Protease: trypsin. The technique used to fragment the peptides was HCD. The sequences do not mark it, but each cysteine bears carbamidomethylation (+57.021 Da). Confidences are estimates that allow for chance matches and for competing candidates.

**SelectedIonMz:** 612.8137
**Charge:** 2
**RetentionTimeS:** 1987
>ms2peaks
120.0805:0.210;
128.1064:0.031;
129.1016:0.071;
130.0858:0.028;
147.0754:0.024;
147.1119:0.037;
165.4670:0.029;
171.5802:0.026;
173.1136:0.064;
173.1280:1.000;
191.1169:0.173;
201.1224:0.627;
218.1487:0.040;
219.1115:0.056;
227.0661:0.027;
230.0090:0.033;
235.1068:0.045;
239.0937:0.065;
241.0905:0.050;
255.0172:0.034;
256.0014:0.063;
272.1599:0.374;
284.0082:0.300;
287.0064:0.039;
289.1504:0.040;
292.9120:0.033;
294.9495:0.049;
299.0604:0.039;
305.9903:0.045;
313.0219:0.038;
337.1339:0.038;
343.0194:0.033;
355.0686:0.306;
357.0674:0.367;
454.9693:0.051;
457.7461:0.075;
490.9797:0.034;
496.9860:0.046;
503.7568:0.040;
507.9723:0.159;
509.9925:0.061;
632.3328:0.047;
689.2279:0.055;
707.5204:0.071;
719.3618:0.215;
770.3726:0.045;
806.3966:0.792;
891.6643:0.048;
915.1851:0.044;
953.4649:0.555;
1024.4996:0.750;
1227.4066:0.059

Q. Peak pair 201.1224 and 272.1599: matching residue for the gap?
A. Observed 71.0375, residue mass 71.0371, matched to alanine (A).

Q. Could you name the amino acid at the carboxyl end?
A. The residue is lysine (K).

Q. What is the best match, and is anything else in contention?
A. SIAFSSNNSVAK (very high)

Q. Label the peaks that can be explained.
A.
Imm-F 120.0805
y1-H2O 129.1016
y1-NH3 130.0858
y1 147.1119
a2 173.1280
internal AF-CO 191.1169
b2 201.1224
y2 218.1487
internal AF 219.1115
internal FS 235.1068
b3 272.1599
y6 632.3328
y7 719.3618
y8 806.3966
y9 953.4649
y10 1024.4996